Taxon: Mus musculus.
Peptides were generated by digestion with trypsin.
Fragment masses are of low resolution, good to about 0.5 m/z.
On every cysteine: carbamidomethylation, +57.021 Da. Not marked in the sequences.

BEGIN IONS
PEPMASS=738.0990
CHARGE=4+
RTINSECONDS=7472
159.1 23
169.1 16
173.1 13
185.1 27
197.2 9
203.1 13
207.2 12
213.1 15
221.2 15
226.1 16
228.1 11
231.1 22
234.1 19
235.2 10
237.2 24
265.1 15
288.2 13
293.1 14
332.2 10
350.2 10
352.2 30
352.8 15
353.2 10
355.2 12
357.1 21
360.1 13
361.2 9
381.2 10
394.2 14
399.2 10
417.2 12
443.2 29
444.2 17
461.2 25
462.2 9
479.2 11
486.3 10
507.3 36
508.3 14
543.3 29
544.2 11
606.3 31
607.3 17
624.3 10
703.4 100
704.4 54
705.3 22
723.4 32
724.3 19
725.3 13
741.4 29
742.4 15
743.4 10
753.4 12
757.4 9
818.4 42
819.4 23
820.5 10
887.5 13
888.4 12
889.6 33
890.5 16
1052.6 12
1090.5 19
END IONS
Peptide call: ETFTYEWTVPKEMGPTYADPVCLSK (confidence 90%)
Modified residues: only the fixed ones; Bonds covered: 8 of 24; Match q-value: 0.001; Species: Mus musculus; Residues the ladder does not order: E1-T2, F3-T16, C22-L23, S24-K25
Ions assigned:
159.1: W immonium
203.1: a2
213.1: b2-H2O
231.1: b2
234.1: y2
350.2: a3
352.2: y6++
360.1: b3-H2O
461.2: b4-H2O
462.2: b4-H2O isotope
507.3: y4
508.3: y4 isotope
606.3: y5
624.3: b5-H2O
703.4: y6
704.4: y6 isotope
818.4: y7
819.4: y7 isotope
889.6: y8
890.5: y8 isotope
1052.6: y9